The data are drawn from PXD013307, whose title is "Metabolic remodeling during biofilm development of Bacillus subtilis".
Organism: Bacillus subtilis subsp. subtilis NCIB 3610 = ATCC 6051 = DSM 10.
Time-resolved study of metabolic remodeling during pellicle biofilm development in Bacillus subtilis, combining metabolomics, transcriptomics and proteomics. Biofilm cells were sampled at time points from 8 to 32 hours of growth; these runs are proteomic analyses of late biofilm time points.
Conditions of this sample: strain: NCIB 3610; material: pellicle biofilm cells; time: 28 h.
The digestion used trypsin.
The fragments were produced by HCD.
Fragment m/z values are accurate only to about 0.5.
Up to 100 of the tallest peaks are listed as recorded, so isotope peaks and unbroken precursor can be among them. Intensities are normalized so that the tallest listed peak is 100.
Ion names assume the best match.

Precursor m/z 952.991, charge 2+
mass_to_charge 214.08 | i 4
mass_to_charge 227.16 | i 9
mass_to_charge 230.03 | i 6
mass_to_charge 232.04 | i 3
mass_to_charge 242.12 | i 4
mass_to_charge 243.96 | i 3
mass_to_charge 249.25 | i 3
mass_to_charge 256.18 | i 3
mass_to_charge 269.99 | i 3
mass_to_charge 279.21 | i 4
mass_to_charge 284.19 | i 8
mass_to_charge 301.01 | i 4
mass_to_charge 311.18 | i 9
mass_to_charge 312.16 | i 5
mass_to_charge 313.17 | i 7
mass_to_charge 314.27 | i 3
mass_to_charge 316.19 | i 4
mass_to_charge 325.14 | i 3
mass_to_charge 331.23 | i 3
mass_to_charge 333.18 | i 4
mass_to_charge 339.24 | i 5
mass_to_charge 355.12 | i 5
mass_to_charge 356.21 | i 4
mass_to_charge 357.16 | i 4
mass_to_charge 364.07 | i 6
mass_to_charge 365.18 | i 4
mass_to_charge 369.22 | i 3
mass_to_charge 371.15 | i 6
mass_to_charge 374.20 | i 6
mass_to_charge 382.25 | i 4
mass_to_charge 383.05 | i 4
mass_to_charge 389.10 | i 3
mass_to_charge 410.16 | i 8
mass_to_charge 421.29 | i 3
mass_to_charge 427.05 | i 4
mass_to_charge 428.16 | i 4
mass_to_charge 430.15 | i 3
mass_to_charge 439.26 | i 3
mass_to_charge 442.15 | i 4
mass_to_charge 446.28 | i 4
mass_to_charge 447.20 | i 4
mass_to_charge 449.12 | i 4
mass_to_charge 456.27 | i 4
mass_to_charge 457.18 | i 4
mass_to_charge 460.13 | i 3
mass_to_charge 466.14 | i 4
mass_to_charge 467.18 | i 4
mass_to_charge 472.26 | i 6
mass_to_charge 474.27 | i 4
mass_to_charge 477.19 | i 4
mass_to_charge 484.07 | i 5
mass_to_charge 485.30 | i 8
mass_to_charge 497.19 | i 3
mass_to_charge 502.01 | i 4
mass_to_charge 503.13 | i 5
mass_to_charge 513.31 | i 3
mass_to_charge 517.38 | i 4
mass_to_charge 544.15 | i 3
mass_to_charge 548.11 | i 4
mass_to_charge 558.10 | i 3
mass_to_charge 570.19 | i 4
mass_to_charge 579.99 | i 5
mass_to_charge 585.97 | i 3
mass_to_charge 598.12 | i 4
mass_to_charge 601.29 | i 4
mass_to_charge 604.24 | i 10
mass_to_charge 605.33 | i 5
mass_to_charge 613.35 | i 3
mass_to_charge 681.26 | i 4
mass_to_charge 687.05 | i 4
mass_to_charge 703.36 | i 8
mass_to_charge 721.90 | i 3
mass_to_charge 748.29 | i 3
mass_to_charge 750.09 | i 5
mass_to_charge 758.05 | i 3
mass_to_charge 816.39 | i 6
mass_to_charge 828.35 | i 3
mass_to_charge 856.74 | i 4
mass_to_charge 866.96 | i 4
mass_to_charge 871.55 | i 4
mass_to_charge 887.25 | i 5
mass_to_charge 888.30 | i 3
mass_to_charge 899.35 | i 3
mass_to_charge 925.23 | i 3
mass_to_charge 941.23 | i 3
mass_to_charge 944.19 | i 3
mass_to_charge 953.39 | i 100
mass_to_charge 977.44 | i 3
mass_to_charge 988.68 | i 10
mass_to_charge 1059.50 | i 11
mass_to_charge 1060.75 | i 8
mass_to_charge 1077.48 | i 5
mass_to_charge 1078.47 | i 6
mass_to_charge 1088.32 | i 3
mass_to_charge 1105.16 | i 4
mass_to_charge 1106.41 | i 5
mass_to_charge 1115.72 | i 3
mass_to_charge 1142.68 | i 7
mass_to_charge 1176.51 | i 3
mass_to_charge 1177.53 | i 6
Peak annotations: y11 at 1059.50; y6 at 604.24; y7 at 703.36; y8 at 816.39; y6 iso1 at 605.33; b7 at 598.12; y18 2+ at 866.96; y3 at 333.18; y4 at 446.28; a3 at 242.12; y2-H2O at 214.08; b5 at 428.16; b8-H2O at 681.26; p-H2O 2+ at 944.19; b10-H2O at 899.35; y2 at 232.04; b3 at 269.99
Rank 1: DGPSAGITM[Oxidation]ATALVSALTGR [99%]
PTMs: oxidation on M9
Chemical formula: C79H137N23O29S
Explained intensity: 15%
Cleavages seen: 11 of 19
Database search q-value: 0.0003
Source protein: Lon protease 1 (lon1, P37945)
Observed mass: 1903.967 Da
Order not fixed by the main ion series: D1-G2, S4-A5, G6-I7, T8-M9, A10-A12, S15-A16, G19-R20